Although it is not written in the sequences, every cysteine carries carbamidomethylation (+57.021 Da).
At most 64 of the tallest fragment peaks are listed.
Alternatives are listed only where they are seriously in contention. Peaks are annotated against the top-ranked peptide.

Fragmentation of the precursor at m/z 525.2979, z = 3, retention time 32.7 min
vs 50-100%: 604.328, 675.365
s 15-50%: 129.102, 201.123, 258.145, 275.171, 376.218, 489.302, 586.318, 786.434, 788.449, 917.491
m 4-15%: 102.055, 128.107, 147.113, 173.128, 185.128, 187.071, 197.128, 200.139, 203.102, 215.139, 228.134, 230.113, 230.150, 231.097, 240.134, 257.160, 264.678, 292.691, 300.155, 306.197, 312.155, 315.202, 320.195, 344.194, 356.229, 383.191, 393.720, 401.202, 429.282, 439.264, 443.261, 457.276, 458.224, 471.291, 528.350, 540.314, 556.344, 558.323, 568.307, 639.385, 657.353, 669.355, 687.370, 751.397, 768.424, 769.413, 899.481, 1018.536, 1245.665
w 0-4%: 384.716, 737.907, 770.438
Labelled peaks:
147.113 y1 +K
275.171 y2 +Q
376.218 y3 +T
489.302 y4 +L
604.328 y5 +D
675.365 y6 +A
788.449 y7 +I
917.491 y8 +E
1018.536 y9 +T
1245.665 y11 +NI
737.907 y13^2+ +TK
201.123 b2 +VT
443.261 b4 +KN
556.344 b5 +I
786.434 b7 +TE
393.720 b7^2+
129.102 y1-H2O
257.160 y2-H2O
258.145 y2-NH3
471.291 y4-H2O
586.318 y5-H2O
657.353 y6-H2O
770.438 y7-H2O
899.481 y8-H2O
639.385 b6-H2O
320.195 b6-H2O^2+
768.424 b7-H2O
769.413 b7-NH3
384.716 b7-H2O^2+
173.128 a2
528.350 a5
185.128 internal IA
187.071 internal AD
197.128 internal IT-H2O
200.139 internal NI-CO
203.102 internal TE-CO
215.139 internal IT
228.134 internal NI
230.113 internal TQ
230.150 internal TK
231.097 internal TE
300.155 internal IAD
344.194 internal TKN
356.229 internal KNI
401.202 internal ADLT
457.276 internal TKNI
458.224 internal NITE
102.055 imm(E)
Top hit: VTKNITEIADLTQK
Conf.: 99%
Close rivals: none found
Mods: none; Calculated monoisotopic mass: 1572.8723 Da; Precursor error: -0.3 ppm; Share of listed intensity explained: 87%; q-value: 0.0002; Source protein: Troponin I, cardiac muscle (TNNI3, P19429); Protein's organism: Homo sapiens; Precursor neutral mass: 1572.872 Da; Order not fixed by the main ion series: none

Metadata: Source organism: Homo sapiens. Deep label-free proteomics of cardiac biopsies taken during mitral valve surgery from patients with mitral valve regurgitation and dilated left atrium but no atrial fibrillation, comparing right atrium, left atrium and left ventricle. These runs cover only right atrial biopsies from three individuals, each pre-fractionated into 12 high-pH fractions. Conditions of this sample: material: right atrium biopsy; clinical group: mitral valve regurgitation; fraction: 8. Proteins were proteolysed with trypsin. Data were collected with HCD fragmentation on Q Exactive.